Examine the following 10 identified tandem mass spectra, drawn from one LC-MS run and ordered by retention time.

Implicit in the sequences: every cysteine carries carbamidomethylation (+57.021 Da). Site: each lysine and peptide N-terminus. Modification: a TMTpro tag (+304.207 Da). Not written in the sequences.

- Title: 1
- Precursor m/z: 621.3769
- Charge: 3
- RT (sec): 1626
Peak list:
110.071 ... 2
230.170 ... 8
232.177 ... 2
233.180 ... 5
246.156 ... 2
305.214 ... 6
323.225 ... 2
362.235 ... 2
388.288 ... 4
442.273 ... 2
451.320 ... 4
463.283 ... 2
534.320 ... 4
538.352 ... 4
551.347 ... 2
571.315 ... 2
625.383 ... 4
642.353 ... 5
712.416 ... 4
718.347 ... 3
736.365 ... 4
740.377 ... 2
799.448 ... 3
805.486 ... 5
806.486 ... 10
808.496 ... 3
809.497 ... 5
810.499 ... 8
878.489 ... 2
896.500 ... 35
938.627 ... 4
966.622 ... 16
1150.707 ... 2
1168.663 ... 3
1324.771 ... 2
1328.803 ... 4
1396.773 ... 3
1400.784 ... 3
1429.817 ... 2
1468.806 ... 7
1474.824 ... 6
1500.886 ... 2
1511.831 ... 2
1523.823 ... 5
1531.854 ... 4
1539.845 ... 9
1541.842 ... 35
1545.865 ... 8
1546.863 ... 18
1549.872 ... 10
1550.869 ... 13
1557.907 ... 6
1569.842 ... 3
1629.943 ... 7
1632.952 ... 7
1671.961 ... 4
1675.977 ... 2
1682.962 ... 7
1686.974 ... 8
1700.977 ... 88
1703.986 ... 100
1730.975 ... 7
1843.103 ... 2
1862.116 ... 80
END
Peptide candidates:
  GTAKPSSSSK 90%
Ion assignments:
tag ion: 305.214
b1: 362.235
y1: 451.320
b2: 463.283
b3: 534.320
y2: 538.352
y3: 625.383
y4: 712.416
y5: 799.448
y6-H2O: 878.489
y6: 896.500
a4: 938.627
b4: 966.622
b6: 1150.707
b8: 1324.771
y7: 1328.803
y9: 1500.886
precursor: 1862.116

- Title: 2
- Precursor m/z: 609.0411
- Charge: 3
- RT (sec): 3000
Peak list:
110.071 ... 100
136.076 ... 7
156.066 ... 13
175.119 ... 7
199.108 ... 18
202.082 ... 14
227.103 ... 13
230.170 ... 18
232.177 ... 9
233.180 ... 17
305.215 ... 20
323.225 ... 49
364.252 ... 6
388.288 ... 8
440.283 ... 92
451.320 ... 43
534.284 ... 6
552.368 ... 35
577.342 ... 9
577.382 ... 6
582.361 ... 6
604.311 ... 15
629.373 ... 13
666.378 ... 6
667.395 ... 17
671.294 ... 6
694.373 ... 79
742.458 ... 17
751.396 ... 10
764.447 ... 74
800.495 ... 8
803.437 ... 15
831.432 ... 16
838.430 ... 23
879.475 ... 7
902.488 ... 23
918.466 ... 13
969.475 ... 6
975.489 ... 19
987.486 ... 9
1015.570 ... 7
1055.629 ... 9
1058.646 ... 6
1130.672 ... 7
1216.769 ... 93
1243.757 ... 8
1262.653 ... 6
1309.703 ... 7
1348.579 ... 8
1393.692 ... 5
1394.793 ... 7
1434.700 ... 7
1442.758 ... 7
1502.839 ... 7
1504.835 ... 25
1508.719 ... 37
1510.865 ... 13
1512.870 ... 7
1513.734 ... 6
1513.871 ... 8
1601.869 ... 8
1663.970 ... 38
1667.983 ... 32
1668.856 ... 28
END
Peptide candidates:
  KEYTLMK 90%
Ion assignments:
imm. Y: 136.076
tag ion: 305.215
y1: 451.320
y2: 582.361
b4: 1130.672
b5: 1243.757

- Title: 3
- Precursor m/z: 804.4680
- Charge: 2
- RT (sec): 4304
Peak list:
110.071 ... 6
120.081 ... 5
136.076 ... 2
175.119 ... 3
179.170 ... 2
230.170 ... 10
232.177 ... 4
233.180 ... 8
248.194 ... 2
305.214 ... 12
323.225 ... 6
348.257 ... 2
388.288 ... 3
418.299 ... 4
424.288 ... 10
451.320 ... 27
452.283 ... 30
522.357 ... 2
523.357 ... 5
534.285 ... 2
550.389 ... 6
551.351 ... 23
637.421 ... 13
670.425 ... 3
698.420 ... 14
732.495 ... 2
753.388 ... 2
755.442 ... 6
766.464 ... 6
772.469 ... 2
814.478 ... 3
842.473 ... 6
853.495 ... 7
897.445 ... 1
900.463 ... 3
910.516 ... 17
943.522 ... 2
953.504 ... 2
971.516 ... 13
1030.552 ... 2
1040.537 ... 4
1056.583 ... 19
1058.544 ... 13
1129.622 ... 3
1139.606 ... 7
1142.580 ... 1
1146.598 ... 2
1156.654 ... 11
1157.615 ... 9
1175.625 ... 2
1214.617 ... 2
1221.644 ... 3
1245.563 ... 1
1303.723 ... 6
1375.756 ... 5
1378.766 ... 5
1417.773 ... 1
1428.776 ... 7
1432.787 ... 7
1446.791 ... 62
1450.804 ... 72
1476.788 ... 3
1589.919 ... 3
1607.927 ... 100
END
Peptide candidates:
  FVFGSESVK 99%
Ion assignments:
imm. F: 120.081
tag ion: 305.214
a1: 424.288
y1: 451.320
b1: 452.283
a2: 523.357
y2: 550.389
b2: 551.351
y3: 637.421
a3: 670.425
b3: 698.420
b4: 755.442
y4: 766.464
a5: 814.478
b5: 842.473
y5: 853.495
y6: 910.516
a6: 943.522
b6-H2O: 953.504
b6: 971.516
a7: 1030.552
b7-H2O: 1040.537
b7: 1058.544
a8: 1129.622
b8-H2O: 1139.606
y8: 1156.654
b8: 1157.615
precursor: 1607.927

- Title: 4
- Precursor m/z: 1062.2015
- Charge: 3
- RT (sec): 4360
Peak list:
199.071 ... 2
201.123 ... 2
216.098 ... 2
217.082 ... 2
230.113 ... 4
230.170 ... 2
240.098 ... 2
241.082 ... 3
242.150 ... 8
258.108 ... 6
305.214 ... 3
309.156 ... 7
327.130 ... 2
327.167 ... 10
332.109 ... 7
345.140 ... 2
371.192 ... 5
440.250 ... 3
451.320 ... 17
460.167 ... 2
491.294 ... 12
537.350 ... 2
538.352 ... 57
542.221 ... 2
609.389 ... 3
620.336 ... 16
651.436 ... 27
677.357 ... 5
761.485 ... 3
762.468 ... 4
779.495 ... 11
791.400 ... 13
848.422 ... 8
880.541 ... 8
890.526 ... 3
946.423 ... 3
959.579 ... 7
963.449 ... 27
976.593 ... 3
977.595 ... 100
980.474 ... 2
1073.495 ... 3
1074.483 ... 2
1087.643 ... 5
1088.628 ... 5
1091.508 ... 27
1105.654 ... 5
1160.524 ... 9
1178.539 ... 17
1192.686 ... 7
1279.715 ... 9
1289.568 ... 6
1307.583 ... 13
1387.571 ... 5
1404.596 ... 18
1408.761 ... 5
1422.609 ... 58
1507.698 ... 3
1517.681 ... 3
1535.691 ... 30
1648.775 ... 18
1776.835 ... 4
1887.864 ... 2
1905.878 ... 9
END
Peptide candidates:
  WEGNGDQSEDILQESSQPTQISK 99%
Ion assignments:
internal SE-H2O: 199.071
internal IS: 201.123
internal QS: 216.098
internal SE: 217.082
internal TQ: 230.113
internal QE-H2O: 240.098
internal LQ: 242.150
internal QE: 258.108
tag ion: 305.214
internal QPT-H2O: 309.156
internal QSE-H2O: 327.130
internal QPT: 327.167
internal SED: 332.109
internal QSE: 345.140
internal LQE: 371.192
internal PTQI: 440.250
y1: 451.320
internal DQSE: 460.167
b1: 491.294
y2: 538.352
b2: 620.336
y3: 651.436
b3: 677.357
y4-H2O: 761.485
y4-NH3: 762.468
y4: 779.495
b4: 791.400
b5: 848.422
y5: 880.541
b6-NH3: 946.423
y6-H2O: 959.579
b6: 963.449
y6: 977.595
b7-H2O: 1073.495
b7-NH3: 1074.483
y7-H2O: 1087.643
y7-NH3: 1088.628
b7: 1091.508
y7: 1105.654
b8-H2O: 1160.524
b8: 1178.539
y8: 1192.686
y9: 1279.715
b9-H2O: 1289.568
b9: 1307.583
b10-H2O: 1404.596
y10: 1408.761
b10: 1422.609
a11: 1507.698
b11-H2O: 1517.681
b11: 1535.691
b12: 1648.775
b13: 1776.835
b14-H2O: 1887.864
b14: 1905.878

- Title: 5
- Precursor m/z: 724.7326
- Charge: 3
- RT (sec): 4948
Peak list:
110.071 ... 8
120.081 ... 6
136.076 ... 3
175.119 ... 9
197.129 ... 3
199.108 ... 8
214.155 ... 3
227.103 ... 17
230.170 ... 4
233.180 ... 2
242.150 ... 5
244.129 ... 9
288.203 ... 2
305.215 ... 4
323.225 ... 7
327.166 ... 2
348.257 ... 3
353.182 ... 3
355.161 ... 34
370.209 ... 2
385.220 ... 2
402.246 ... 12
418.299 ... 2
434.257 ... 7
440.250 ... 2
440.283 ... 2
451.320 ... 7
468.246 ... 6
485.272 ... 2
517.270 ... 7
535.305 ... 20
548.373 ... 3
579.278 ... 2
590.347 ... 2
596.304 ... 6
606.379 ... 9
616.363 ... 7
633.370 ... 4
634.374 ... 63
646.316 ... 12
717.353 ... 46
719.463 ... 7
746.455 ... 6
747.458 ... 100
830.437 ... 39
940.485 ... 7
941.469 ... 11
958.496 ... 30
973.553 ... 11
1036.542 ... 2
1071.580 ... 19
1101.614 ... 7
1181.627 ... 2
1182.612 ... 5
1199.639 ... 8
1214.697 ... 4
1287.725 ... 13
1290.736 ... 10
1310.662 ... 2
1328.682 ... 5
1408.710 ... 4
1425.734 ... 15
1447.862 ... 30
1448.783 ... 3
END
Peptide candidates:
  ETVIPEQLQIAEDNLR 99%
Ion assignments:
y1: 175.119
internal PE-CO: 199.108
internal QL-CO: 214.155
internal PE: 227.103
internal QL: 242.150
y2: 288.203
tag ion: 305.215
internal PEQ: 355.161
internal QLQ: 370.209
y3-NH3: 385.220
y3: 402.246
b1: 434.257
internal IPEQ: 468.246
y4: 517.270
b2: 535.305
internal PEQLQ: 596.304
a3: 606.379
b3-H2O: 616.363
b3: 634.374
y5: 646.316
y6: 717.353
a4: 719.463
b4: 747.458
y7: 830.437
y8-H2O: 940.485
y8-NH3: 941.469
y8: 958.496
b6: 973.553
y9: 1071.580
b7: 1101.614
y10-H2O: 1181.627
y10-NH3: 1182.612
y10: 1199.639
b8: 1214.697
y11-H2O: 1310.662
y11: 1328.682
y12-NH3: 1408.710
y12: 1425.734

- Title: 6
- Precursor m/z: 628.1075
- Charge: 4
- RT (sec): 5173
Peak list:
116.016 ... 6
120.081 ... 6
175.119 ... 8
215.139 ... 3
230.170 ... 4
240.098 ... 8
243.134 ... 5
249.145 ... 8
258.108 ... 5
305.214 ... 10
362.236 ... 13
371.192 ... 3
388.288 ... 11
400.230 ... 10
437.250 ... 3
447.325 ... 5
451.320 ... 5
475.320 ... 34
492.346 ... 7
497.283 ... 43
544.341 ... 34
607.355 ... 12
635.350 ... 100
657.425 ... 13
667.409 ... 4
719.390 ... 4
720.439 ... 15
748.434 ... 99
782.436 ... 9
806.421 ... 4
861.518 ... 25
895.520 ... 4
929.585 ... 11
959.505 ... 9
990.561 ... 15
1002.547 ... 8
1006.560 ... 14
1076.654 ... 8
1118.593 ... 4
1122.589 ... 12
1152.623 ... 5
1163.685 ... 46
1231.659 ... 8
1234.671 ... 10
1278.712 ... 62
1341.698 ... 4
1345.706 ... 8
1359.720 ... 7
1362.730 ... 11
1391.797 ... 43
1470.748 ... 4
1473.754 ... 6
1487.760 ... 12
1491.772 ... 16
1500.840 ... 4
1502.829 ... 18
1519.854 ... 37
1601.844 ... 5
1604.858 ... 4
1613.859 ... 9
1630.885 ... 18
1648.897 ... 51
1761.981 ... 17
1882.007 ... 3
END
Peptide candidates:
  GLCLLEQIDSFKPPQR 99%
Ion assignments:
imm. F: 120.081
y1: 175.119
internal LE-CO: 215.139
internal EQ-H2O: 240.098
internal LE: 243.134
y4^2: 249.145
internal EQ: 258.108
tag ion: 305.214
b1: 362.236
internal LEQ: 371.192
y3: 400.230
a2: 447.325
b2: 475.320
y4: 497.283
a3: 607.355
b3: 635.350
internal SFK: 667.409
a4: 720.439
b4: 748.434
internal DSFK: 782.436
b5: 861.518
y5: 929.585
b6: 990.561
y6: 1076.654
y7: 1163.685
y8: 1278.712
y9: 1391.797
y10-NH3: 1502.829
y10: 1519.854
y11-H2O: 1630.885
y11: 1648.897
y12: 1761.981

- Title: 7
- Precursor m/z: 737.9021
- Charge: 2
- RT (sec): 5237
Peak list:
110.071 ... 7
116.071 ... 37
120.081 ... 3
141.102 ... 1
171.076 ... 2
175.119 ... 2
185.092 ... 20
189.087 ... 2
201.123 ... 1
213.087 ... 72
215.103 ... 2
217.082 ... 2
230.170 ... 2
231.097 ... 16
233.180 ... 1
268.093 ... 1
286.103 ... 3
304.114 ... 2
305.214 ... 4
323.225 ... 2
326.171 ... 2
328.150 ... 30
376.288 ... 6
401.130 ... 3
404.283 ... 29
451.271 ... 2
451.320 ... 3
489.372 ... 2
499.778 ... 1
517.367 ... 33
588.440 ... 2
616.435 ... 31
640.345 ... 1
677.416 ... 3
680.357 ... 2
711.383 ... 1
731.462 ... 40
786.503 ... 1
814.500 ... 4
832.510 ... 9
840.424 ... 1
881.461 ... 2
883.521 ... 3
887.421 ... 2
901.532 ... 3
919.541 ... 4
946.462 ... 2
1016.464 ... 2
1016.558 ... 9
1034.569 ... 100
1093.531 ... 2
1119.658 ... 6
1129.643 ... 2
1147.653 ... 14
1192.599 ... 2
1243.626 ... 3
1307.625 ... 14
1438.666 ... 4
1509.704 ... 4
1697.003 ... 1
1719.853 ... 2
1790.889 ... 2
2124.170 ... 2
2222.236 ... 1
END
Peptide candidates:
  VIVDTSDLPDP 99%
Ion assignments:
y1: 116.071
internal TS-H2O: 171.076
internal TS: 189.087
y2-H2O: 213.087
internal VD: 215.103
internal DT: 217.082
y2: 231.097
internal DTS-H2O: 286.103
internal DTS: 304.114
tag ion: 305.214
internal DLP: 326.171
y3: 328.150
a1: 376.288
b1: 404.283
a2: 489.372
b2: 517.367
a3: 588.440
b3: 616.435
b4: 731.462
b5-H2O: 814.500
b5: 832.510
b6-H2O: 901.532
b6: 919.541
b7-H2O: 1016.558
b7: 1034.569
a8: 1119.658
b8-H2O: 1129.643
b8: 1147.653

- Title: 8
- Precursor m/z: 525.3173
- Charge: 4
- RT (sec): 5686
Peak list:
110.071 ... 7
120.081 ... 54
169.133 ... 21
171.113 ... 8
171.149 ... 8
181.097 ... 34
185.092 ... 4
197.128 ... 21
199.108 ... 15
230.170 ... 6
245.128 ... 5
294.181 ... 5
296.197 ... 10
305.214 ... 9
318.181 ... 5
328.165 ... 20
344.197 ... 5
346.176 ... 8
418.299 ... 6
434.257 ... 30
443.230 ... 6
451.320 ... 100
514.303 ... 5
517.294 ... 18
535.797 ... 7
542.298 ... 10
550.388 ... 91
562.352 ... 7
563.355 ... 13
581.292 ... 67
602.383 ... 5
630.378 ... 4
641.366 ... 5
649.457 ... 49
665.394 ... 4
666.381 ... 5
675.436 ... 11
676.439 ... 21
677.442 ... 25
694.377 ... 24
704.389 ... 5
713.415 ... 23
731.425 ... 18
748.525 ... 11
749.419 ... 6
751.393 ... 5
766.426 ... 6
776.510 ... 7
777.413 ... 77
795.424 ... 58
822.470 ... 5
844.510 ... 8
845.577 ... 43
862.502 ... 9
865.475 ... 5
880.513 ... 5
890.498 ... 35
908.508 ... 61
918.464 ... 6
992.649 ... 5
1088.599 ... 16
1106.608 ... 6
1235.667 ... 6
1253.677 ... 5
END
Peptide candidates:
  EM[+15.9949]LTLPTFPVVVK 99%
Ion assignments:
imm. F: 120.081
internal PV-CO: 169.133
internal PT-CO: 171.113
internal PT-H2O: 181.097
internal PV: 197.128
internal PT: 199.108
internal FP: 245.128
internal PVV: 296.197
tag ion: 305.214
internal PTF-H2O: 328.165
internal FPV: 344.197
internal PTF: 346.176
b1: 434.257
internal PTFP: 443.230
y1: 451.320
b2-CH4SO: 517.294
internal PTFPV: 542.298
y2: 550.388
b2: 581.292
b3-CH4SO: 630.378
internal PTFPVV: 641.366
y3: 649.457
a3: 666.381
b3: 694.377
b4-CH4SO: 731.425
y4: 748.525
b4-H2O: 777.413
b4: 795.424
b5-CH4SO: 844.510
y5: 845.577
a5: 880.513
b5-H2O: 890.498
b5: 908.508
y6: 992.649
b7-H2O: 1088.599
b7: 1106.608
b8-H2O: 1235.667
b8: 1253.677

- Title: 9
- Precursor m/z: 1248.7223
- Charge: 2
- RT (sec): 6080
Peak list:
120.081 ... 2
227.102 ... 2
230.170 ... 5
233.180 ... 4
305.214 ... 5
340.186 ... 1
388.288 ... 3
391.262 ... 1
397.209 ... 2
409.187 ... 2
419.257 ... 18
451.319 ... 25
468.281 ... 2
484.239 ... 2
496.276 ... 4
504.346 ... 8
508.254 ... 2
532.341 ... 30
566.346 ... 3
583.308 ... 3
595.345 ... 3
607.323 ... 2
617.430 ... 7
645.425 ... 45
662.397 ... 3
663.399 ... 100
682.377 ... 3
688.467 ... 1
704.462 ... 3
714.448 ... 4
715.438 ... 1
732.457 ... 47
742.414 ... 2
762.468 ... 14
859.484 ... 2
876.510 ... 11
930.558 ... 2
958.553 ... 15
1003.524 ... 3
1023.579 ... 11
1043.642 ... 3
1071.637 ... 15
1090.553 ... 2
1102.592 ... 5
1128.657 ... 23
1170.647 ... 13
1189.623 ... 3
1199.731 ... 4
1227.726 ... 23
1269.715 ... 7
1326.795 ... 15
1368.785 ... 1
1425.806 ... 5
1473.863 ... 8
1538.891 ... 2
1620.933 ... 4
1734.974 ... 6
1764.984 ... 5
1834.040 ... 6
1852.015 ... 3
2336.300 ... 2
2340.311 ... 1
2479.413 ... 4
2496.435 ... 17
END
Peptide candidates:
  NLISPELGVVFFNVPDK 99%
Ion assignments:
imm. F: 120.081
internal PE: 227.102
tag ion: 305.214
internal PEL: 340.186
a1: 391.262
internal PELG: 397.209
internal FFN: 409.187
b1: 419.257
y1: 451.319
internal PELGV: 496.276
a2: 504.346
internal VFFN: 508.254
b2: 532.341
y2: 566.346
internal PELGVV: 595.345
a3: 617.430
b3: 645.425
y3: 663.399
a4: 704.462
b4-H2O: 714.448
b4: 732.457
y4: 762.468
y5-NH3: 859.484
y5: 876.510
a6: 930.558
b6: 958.553
y6: 1023.579
a7: 1043.642
b7: 1071.637
b8: 1128.657
y7: 1170.647
a9: 1199.731
b9: 1227.726
y8: 1269.715
b10: 1326.795
y9: 1368.785
y10: 1425.806
b11: 1473.863
y11: 1538.891
b12: 1620.933
b13: 1734.974
y13: 1764.984
b14: 1834.040
y14: 1852.015
precursor: 2496.435

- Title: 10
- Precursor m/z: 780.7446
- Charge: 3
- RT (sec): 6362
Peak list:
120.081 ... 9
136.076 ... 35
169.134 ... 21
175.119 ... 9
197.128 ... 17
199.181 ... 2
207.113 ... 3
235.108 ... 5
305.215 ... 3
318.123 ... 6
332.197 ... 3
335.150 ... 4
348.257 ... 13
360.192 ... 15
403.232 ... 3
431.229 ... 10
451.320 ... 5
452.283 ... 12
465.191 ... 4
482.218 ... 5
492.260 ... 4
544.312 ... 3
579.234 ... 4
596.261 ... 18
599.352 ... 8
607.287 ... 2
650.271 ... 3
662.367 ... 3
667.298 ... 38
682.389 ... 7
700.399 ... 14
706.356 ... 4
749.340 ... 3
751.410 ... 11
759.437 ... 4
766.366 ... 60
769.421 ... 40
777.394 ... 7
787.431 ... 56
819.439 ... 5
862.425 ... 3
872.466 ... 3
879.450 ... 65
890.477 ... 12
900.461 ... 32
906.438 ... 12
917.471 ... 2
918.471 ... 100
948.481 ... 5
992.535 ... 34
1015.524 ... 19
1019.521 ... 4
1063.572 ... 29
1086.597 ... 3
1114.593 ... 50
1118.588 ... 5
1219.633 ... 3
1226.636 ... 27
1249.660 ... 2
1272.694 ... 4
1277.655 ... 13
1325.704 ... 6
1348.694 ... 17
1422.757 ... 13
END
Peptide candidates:
  FFTSMPVYAIIVANFCR 99%
Ion assignments:
imm. F: 120.081
imm. Y: 136.076
internal PV-CO: 169.134
y1: 175.119
internal PV: 197.128
internal YA-CO: 207.113
internal YA: 235.108
tag ion: 305.215
y2-NH3: 318.123
y2: 335.150
internal PVY: 360.192
internal PVYA: 431.229
b1: 452.283
y3-NH3: 465.191
y3: 482.218
internal PVYAI: 544.312
y4-NH3: 579.234
y4: 596.261
b2: 599.352
y5-NH3: 650.271
y5: 667.298
b3-H2O: 682.389
b3: 700.399
y6-NH3: 749.340
a4: 759.437
y6: 766.366
b4-H2O: 769.421
y13^2: 777.394
b4: 787.431
y7-NH3: 862.425
y7: 879.450
a5: 890.477
b5-H2O: 900.461
b5: 918.471
y8: 992.535
b6: 1015.524
y9: 1063.572
a7: 1086.597
b7: 1114.593
y10: 1226.636
a8: 1249.660
b8: 1277.655
y11: 1325.704
b9: 1348.694
y12: 1422.757

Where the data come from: The sample was taken from Rattus norvegicus. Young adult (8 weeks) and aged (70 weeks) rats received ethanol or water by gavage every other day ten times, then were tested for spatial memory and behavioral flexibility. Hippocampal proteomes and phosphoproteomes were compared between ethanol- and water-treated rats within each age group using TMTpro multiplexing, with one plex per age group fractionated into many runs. The sample: material: hippocampus; time: aged (70 weeks old at start); tmt mix: ethanol gavage and water gavage rats; fraction: 15. The proteins were cleaved with trypsin. Data acquired on Q Exactive HF.